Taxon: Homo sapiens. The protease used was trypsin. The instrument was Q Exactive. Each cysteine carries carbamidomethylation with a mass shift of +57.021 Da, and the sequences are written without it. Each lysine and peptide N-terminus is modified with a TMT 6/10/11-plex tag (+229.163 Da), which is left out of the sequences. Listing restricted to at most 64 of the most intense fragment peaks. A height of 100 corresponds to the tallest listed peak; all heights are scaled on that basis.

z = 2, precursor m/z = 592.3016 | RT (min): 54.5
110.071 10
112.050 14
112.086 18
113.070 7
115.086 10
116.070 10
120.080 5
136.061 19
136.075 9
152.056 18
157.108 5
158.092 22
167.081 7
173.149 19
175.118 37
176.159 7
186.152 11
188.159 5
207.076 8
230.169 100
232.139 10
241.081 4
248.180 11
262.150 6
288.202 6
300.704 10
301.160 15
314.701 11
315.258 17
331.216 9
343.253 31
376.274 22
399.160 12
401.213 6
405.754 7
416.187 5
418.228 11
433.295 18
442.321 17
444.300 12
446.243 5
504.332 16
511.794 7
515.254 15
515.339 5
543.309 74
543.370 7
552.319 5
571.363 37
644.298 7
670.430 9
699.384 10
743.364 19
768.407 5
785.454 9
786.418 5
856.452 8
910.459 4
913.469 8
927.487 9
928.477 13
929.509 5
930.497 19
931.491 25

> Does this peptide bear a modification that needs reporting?
Yes, it carries phosphorylation on S6.

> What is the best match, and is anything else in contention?
LVEVDS[Phospho]GR - secure, 99%

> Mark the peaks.
230.17 is cleaved tag | 543.31 is precursor-H3PO4^2 | 571.36 is b3 | 175.12 is y1 | 343.25 is b1 | 158.09 is y1-NH3 | 743.36 is y7-H3PO4 | 112.09 is immonium R-NH3 | 442.32 is b2 | 315.26 is a1 | 301.16 is y3-H3PO4 | 515.25 is y5-H3PO4 | 232.14 is y2 | 785.45 is b5 | 670.43 is b4 | 543.37 is a3 | 644.30 is y6-H3PO4 | 416.19 is y4-H3PO4 | 157.11 is y1-H2O

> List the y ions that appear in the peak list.
y1 and y2.

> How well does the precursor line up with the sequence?
Calculation gives m/z 592.2997, hence an error of +3.2 ppm.